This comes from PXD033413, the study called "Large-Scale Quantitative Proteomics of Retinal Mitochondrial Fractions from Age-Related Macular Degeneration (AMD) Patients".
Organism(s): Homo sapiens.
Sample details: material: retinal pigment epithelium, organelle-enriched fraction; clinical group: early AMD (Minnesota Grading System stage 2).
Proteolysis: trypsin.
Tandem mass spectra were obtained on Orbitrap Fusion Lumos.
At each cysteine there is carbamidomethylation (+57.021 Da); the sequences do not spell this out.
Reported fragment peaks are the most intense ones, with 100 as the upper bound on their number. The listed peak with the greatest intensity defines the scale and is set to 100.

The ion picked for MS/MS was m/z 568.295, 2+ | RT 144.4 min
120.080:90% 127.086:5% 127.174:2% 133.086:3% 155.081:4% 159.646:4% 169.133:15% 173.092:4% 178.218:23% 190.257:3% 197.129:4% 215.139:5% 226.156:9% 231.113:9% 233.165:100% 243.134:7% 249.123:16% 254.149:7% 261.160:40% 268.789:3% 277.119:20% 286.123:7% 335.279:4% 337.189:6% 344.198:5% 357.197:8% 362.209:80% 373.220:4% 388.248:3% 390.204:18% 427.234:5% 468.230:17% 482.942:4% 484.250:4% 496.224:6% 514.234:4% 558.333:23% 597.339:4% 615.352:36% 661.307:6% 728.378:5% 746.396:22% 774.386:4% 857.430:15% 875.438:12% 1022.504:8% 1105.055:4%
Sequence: IFEMGPVFT[-18.0106]L
Conf.: 90%
Chemical formula: C56H82N10O13S; Source protein: Cytochrome c oxidase subunit 2 (MT-CO2, P00403); Residues: 218-227; Organism: Homo sapiens; Measured neutral mass: 1134.575 Da
Assignments: 215.139: y2 +T[-18.0106]L, 362.209: y3 +F, 558.333: y5 +PV, 615.352: y6 +G, 746.396: y7 +M, 875.438: y8 +E, 1022.504: y9 +F, 261.160: b2 +IF, 390.204: b3 +E, 774.386: b7, 197.129: y2-H2O, 344.198: y3-H2O, 597.339: y6-H2O, 728.378: y7-H2O, 857.430: y8-H2O, 233.165: a2, 127.086: int. GP-CO, 155.081: int. GP, 231.113: int. FT[-18.0106], 249.123: int. FE-CO, 254.149: int. GPV, 277.119: int. FE, 286.123: int. MGP, 427.234: int. PVFT[-18.0106], 120.080: immonium F